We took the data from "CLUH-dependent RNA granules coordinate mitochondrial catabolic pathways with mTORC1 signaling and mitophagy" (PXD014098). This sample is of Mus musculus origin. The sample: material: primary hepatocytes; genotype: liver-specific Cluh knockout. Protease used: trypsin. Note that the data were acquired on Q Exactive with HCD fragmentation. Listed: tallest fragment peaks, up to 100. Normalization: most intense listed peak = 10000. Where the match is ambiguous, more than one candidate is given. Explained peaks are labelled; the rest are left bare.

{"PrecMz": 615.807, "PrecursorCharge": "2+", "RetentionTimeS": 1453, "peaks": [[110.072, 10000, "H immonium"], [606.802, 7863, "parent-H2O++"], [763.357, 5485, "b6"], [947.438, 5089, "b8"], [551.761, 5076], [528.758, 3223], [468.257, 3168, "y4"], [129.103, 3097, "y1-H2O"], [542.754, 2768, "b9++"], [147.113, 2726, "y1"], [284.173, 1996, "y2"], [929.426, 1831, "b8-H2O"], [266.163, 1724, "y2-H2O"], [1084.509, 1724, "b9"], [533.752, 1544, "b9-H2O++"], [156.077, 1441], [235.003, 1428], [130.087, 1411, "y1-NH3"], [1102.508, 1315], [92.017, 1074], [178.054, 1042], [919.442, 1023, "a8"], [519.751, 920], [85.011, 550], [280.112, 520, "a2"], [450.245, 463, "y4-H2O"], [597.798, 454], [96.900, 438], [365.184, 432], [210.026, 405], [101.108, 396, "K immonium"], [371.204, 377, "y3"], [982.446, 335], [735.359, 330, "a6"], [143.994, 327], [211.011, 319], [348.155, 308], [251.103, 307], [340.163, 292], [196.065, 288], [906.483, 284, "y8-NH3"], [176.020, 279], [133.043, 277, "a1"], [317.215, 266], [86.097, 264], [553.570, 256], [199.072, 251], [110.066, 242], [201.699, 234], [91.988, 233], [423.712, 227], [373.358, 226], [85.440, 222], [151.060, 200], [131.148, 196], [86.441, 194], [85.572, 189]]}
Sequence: C(cam)FARVEPSHK (prob. 90%)
Share of listed intensity explained: 70% | Bond coverage: 4 of 9 | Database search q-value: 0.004 | Measured neutral mass: 1229.599 Da